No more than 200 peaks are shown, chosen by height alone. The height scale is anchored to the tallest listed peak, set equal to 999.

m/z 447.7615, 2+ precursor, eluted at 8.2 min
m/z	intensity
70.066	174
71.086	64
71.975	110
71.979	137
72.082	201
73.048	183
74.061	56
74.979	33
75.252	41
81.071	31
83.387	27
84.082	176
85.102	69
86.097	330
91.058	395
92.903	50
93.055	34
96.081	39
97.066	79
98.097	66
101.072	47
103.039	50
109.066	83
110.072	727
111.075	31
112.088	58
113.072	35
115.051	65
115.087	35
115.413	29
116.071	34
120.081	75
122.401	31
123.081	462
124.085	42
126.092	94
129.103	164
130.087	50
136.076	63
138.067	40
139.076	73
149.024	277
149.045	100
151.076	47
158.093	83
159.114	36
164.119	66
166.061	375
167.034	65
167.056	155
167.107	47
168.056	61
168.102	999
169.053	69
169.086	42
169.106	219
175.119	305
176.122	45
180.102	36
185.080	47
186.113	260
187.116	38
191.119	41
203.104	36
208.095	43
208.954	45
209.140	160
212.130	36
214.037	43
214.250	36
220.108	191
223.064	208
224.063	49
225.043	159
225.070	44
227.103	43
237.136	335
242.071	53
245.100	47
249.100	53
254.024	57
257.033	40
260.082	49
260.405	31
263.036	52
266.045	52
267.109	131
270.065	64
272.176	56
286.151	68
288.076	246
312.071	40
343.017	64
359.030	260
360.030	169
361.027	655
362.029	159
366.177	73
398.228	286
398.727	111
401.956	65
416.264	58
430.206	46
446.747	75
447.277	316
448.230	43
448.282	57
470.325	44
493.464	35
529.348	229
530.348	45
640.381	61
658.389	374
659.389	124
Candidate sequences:
1. VHELIQR (high)
Matched intensity: 27%
Bond coverage: 5 of 6
Order taken from the database: I5-Q6
Ion assignments: Imm-V (72.08) | Imm-L/I (86.10) | Imm-Q (101.07) | Imm-H (110.07) | Imm-H isotope (111.08) | Imm-R-NH3 (112.09) | y(1)-NH3 (158.09) | y(1) (175.12) | y(1) isotope (176.12) | a(2) (209.14) | b(2) (237.14) | y(2)-NH3 (286.15) | b(3) (366.18) | y(6)++ (398.23) | y(6)++ isotope (398.73) | y(3) (416.26) | y(4) (529.35) | y(4) isotope (530.35) | y(5)-H2O (640.38) | y(5) (658.39) | y(5) isotope (659.39)

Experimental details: The sample material stems from Nitrospira moscoviensis. Sample conditions: strain: M-1; genome: NZ_CP011801.1; material: cells; medium: NOB mineral salts medium with nitrite; setting: membrane bioreactor, steady state; extract: membrane protein fraction (DDM solubilised). The peptides result from digestion with trypsin. Instrument: Q Exactive.